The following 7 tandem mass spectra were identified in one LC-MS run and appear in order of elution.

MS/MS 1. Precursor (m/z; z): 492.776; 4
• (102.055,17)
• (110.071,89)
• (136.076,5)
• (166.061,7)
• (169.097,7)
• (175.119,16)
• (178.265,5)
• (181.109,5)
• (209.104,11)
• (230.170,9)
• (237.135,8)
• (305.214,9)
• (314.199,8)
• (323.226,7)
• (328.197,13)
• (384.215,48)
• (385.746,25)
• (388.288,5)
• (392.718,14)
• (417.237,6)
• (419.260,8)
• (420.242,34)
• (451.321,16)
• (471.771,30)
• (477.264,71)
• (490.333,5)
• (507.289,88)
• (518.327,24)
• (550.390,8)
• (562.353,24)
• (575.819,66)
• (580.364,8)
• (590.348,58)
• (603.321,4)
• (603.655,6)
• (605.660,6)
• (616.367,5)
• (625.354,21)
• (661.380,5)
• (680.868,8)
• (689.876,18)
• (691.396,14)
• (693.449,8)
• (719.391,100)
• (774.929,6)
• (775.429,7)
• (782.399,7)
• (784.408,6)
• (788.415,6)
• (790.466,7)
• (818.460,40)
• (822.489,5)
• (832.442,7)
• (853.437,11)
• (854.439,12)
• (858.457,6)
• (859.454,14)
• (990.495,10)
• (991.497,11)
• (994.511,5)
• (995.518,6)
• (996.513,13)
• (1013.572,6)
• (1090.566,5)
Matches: {"[+304.2071]-DGIEVHAGDK[+304.2071]YR": 0.99}
Elemental formula: C74[13C]14H140N20[15N]4O26
Calculated monoisotopic mass: 1967.0722 Da
Peak annotations: {"imm. E": 102.055, "imm. H": 110.071, "imm. Y": 136.076, "y1": 175.119, "int(HA-CO)": 181.109, "int(HA)": 209.104, "int(VH)": 237.135, "whole tag": 305.214, "y7³⁺": 384.215, "y3²⁺": 385.746, "y8³⁺": 417.237, "b1": 420.242, "y5²⁺": 471.771, "b2": 477.264, "y6²⁺": 507.289, "a3": 562.353, "y7²⁺": 575.819, "b3": 590.348, "y8²⁺": 625.354, "y9-H2O²⁺": 680.868, "y9²⁺": 689.876, "a4": 691.396, "b4": 719.391, "y11²⁺": 774.929, "y11²⁺+i": 775.429, "a5": 790.466, "b5": 818.460, "y6": 1013.572}

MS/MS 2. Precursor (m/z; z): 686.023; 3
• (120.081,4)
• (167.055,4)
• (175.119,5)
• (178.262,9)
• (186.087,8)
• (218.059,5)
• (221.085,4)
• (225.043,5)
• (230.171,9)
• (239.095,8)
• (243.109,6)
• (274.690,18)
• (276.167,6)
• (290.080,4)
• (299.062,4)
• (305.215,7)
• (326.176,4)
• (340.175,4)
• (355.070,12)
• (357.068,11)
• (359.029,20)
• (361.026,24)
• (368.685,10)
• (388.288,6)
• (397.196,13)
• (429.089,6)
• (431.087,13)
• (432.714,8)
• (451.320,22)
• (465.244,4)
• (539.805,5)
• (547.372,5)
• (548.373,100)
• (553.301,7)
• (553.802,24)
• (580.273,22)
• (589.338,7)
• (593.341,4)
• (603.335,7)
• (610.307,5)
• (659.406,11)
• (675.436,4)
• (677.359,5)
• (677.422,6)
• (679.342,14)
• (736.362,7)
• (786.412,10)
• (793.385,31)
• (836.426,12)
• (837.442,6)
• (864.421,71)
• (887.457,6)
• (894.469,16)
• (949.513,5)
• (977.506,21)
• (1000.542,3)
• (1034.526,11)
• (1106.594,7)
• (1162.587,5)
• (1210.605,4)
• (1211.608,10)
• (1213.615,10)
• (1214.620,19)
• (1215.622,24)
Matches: {"[+304.2071]-C[+57.0215]DVGGALGQGC[+57.0215]EPK[+304.2071]": 0.99}
Elemental formula: C73[13C]14H144N20[15N]4O28S2
Calculated monoisotopic mass: 2055.0374 Da
Peak annotations: {"int(GQ)": 186.087, "int(GC[+57.0215])": 218.059, "int(GQG)": 243.109, "y2²⁺": 274.690, "int(C[+57.0215]E)": 290.080, "whole tag": 305.215, "y1": 451.320, "b1": 465.244, "y2": 548.373, "b2": 580.273, "y3-H2O": 659.406, "y3": 677.422, "b3": 679.342, "b4": 736.362, "b5": 793.385, "a6": 836.426, "y4": 837.442, "b6": 864.421, "y5": 894.469, "a7": 949.513, "b7": 977.506, "b8": 1034.526, "b9": 1162.587}

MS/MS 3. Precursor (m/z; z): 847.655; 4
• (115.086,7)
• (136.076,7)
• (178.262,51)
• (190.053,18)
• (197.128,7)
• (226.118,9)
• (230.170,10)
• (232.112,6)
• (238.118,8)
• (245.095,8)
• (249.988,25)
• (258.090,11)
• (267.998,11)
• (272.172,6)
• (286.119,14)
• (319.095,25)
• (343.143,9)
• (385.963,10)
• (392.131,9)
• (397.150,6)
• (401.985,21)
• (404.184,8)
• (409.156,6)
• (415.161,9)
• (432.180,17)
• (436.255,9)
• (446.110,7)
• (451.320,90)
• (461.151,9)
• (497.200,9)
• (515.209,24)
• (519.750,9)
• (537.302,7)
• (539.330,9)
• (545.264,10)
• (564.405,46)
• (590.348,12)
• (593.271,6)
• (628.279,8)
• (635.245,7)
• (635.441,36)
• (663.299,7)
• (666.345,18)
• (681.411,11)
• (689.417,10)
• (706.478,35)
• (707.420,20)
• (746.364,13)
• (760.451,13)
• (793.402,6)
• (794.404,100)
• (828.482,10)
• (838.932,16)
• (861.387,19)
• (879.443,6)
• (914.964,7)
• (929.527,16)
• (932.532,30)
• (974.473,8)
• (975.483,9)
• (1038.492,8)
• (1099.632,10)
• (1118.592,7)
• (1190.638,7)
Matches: {"[+304.2071]-MTEQPM[+15.9949]M[+15.9949]C[+57.0215]AYC[+57.0215]VTEPSAGSDVAAIK[+304.2071]": 0.90}
Elemental formula: C129[13C]14H233N31[15N]4O48S5
Calculated monoisotopic mass: 3386.5822 Da
Peak annotations: {"imm. Y": 136.076, "int(PM[+15.9949]M[+15.9949])": 392.131, "b1": 436.255, "y1": 451.320, "int(PSAGSD)": 515.209, "b2": 537.302, "y2": 564.405, "y3": 635.441, "b3": 666.345, "y4": 706.478, "b4": 794.404, "b6": 1038.492}

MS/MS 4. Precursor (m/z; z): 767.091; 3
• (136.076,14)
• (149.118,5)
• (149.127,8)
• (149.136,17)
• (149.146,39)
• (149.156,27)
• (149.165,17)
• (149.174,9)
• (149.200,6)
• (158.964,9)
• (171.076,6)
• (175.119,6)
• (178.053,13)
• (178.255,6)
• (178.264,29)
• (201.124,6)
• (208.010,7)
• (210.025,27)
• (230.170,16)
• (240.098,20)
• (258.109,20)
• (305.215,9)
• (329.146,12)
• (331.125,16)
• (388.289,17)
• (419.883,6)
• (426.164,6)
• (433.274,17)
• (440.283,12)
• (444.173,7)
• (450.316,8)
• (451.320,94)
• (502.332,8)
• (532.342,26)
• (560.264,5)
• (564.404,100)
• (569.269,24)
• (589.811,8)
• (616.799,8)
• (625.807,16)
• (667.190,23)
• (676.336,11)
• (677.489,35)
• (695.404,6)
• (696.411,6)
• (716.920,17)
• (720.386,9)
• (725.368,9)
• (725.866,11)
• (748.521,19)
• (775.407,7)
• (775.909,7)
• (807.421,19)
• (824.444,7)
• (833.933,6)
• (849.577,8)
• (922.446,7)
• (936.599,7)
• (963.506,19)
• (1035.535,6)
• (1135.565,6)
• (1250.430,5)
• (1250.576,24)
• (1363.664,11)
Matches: {"[+42.0106]-ASGADSK[+304.2071]GDDLSTAILK[+304.2071]": 0.99}
Elemental formula: C86[13C]14H169N21[15N]4O35
Calculated monoisotopic mass: 2298.2564 Da
Peak annotations: {"int(LS)": 201.124, "b3-H2O": 240.098, "b3": 258.109, "whole tag": 305.215, "b4": 329.146, "int(SGAD)": 331.125, "b5-H2O": 426.164, "b5": 444.173, "y1": 451.320, "y2": 564.404, "b10-H2O²⁺": 616.799, "y3": 677.489, "int(K[+304.2071]GDD)": 720.386, "y4": 748.521, "y5": 849.577, "y6": 936.599, "b7": 963.506, "b9": 1135.565, "b10": 1250.576, "b11": 1363.664}

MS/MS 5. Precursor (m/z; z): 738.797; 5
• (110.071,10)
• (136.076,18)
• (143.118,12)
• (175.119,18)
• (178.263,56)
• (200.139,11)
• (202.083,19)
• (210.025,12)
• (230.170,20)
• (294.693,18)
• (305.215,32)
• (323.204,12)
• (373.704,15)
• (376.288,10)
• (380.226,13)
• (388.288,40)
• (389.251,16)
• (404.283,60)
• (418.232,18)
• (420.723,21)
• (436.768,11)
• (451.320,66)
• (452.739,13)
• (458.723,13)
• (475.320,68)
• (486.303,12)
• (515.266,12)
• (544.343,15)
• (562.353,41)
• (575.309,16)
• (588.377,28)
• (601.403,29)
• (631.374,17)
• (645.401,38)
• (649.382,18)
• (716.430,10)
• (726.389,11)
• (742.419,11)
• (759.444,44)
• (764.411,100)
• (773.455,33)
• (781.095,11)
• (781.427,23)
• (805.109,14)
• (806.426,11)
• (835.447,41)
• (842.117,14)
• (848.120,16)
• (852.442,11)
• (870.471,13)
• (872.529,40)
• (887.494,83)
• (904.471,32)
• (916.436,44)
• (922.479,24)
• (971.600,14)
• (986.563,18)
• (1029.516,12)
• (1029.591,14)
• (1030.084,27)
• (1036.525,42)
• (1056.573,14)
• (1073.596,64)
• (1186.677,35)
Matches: {"[+304.2071]-VASSDASNIEASIK[+304.2071]EEDNSYVINGHK[+304.2071]": 0.99}
Elemental formula: C140[13C]21H260N36[15N]6O55
Calculated monoisotopic mass: 3688.9366 Da
Peak annotations: {"imm. H": 110.071, "imm. Y": 136.076, "int(SN)": 202.083, "y2²⁺": 294.693, "whole tag": 305.215, "y3²⁺": 323.204, "a1": 376.288, "y4²⁺": 380.226, "b1": 404.283, "y5²⁺": 436.768, "y1": 451.320, "b2": 475.320, "y6²⁺": 486.303, "b3-H2O": 544.343, "b3": 562.353, "y2": 588.377, "b4-H2O": 631.374, "y3": 645.401, "b4": 649.382, "y4-NH3": 742.419, "y4": 759.444, "b5": 764.411, "y15³⁺": 781.095, "y15³⁺+i": 781.427, "int(K[+304.2071]EED)": 806.426, "b6": 835.447, "y5": 872.529, "b7-H2O": 904.471, "b7": 922.479, "y6": 971.600, "b8": 1036.525}

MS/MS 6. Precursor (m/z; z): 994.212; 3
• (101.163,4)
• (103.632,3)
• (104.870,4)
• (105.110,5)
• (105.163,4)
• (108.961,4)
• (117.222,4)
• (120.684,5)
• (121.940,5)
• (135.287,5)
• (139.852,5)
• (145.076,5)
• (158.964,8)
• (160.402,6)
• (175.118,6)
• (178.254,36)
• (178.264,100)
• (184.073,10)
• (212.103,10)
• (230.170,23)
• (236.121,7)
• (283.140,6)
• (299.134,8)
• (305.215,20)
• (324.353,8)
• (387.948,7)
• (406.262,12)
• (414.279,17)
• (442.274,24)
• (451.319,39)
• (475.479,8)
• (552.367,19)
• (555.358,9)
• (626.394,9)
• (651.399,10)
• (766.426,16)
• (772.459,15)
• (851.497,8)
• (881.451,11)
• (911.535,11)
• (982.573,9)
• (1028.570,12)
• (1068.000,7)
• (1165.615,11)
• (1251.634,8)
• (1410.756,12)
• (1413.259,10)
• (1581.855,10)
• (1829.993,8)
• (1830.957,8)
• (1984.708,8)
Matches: {"[+304.2071]-HLAGEVAK[+304.2071]EWQELDDAEK[+304.2071]": 0.99}
Elemental formula: C114[13C]21H213N27[15N]6O41
Calculated monoisotopic mass: 2979.6123 Da
Peak annotations: {"whole tag": 305.215, "a1": 414.279, "b1": 442.274, "y1": 451.319, "b2": 555.358, "b3": 626.394, "y3": 651.399, "y4": 766.426, "b9²⁺": 772.459, "y5": 881.451, "b6": 911.535, "b7": 982.573, "b15²⁺": 1165.615, "y8": 1251.634}

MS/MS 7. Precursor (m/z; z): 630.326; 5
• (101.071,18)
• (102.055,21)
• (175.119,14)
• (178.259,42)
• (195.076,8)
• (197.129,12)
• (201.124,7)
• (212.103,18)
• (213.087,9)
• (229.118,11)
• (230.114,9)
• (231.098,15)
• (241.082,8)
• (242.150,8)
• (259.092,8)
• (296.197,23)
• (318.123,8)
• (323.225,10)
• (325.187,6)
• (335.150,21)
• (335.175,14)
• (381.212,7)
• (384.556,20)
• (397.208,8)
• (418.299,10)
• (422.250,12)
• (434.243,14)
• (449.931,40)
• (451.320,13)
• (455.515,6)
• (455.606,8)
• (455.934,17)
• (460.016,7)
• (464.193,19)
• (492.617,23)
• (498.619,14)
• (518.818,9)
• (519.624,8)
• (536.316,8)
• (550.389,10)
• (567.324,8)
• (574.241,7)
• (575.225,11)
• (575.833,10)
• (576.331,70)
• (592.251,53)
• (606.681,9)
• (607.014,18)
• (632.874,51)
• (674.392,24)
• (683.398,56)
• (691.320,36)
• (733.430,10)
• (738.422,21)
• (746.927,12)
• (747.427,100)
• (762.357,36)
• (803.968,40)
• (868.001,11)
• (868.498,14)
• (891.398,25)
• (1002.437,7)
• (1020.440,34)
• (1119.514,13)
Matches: {"[+304.2071]-K[+304.2071]M[+15.9949]ESDLTQLQTEVEEAVQEC[+57.0215]R": 0.90}
Elemental formula: C118[13C]14H221N31[15N]4O48S2
Calculated monoisotopic mass: 3146.5721 Da
Peak annotations: {"imm. Q": 101.071, "imm. E": 102.055, "y1": 175.119, "y2-NH3": 318.123, "y2": 335.150, "y3": 464.193, "y4-H2O": 574.241, "y4-NH3": 575.225, "y4": 592.251, "y5": 691.320, "y6": 762.357, "y7": 891.398, "y8-H2O": 1002.437, "y8": 1020.440, "y9": 1119.514}

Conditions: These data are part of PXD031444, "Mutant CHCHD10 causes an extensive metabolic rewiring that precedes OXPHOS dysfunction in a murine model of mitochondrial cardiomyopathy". This sample is of Mus musculus origin. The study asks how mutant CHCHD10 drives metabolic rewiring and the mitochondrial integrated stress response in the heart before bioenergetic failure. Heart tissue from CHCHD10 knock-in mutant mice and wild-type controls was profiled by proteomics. Recorded for this sample: material: heart. Digest: trypsin. Acquisition: HCD on Orbitrap Fusion Lumos.